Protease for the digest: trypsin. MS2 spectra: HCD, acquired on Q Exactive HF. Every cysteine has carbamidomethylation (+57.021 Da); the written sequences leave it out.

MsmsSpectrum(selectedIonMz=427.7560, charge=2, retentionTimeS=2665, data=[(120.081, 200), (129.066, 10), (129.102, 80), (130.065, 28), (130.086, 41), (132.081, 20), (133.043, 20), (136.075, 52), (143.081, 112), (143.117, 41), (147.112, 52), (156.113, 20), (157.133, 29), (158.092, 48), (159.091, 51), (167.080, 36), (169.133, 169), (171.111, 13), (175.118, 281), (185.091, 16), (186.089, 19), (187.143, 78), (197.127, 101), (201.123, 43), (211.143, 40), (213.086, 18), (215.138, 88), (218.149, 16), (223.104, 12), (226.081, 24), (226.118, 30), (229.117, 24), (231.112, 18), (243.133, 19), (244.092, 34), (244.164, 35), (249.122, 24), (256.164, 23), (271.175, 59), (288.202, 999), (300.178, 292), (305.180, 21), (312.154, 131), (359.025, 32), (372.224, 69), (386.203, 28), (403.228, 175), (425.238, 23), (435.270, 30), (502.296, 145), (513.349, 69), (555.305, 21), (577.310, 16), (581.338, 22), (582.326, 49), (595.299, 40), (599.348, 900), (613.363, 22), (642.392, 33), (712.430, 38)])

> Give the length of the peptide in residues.
Number of residues: 8.

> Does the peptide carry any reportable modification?
No reportable modification.

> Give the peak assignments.
y_1 +R: 175.12
y_2 +L: 288.20
y_3 +D: 403.23
y_4 +V: 502.30
y_5 +P: 599.35
y_5²⁺: 300.18
y_6 +I: 712.43
b_2 +AA: 143.08
b_3 +I: 256.16
y_1-NH3: 158.09
y_2-NH3: 271.18
y_3-NH3: 386.20
y_5-H2O: 581.34
y_5-NH3: 582.33
int PV-CO: 169.13
int PV: 197.13
int DL-CO: 201.12
int IP: 211.14
int DL: 229.12
int PVD: 312.15
int IPVD: 425.24

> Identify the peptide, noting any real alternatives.
AAIPVDLR (99%)

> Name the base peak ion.
It is y_2 at m/z 288.202: the last 2 residues (LR), charge 1+.

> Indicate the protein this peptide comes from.
General transcription factor 3C polypeptide 5 (Gtf3c5, Q8R2T8), residues 12 to 19.

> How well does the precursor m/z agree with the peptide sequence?
The calculated value is m/z 427.7584, and the resulting error is -5.5 ppm.